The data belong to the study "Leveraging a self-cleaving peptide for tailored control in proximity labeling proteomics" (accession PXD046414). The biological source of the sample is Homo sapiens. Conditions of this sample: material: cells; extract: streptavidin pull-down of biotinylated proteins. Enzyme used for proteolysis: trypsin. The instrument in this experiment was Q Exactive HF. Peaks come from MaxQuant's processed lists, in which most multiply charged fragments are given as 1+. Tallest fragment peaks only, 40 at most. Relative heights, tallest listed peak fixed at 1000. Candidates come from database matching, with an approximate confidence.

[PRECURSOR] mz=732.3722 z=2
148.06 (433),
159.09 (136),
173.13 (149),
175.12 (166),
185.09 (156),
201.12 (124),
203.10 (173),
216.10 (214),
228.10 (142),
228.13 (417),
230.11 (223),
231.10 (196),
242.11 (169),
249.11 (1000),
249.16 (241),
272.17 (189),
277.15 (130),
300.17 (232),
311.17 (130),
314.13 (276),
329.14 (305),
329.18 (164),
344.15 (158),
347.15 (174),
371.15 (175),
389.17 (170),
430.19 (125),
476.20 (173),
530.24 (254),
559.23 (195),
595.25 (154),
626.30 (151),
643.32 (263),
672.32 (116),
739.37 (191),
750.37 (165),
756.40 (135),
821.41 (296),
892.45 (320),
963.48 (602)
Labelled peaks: 148.06 y(1); 249.11 y(2); 595.25 y(6); 821.41 y(8); 228.13 b(2); 329.18 b(3); 643.32 b(5); 756.40 b(6); 231.10 y(2)-H2O; 389.17 y(4)-H2O; 476.20 y(5)-H2O; 311.17 b(3)-H2O; 626.30 b(5)-NH3; 739.37 b(6)-NH3; 185.09 internal-TT-H2O; 203.10 internal-TT; 216.10 internal-NT; 230.11 internal-TQ; 272.17 internal-WL-CO; 300.17 internal-WL; 344.15 internal-NTQ; 347.15 internal-TSGT; 530.24 internal-NTQW; 159.09 W immonium
Match: INTQWLLTSGTTE [99%]
Theoretical neutral mass: 1462.7304 Da
Precursor mass error: -0.4 ppm
Bond coverage: 7 of 12
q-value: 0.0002
Source protein: Streptavidin (P22629)
Position in protein: 128-140
Species: Streptomyces avidinii
Observed mass: 1462.730 Da
Peptide ends: one end was not made by the enzyme
Residues the ladder does not order: I1-N2, Q4-W5, T8-T11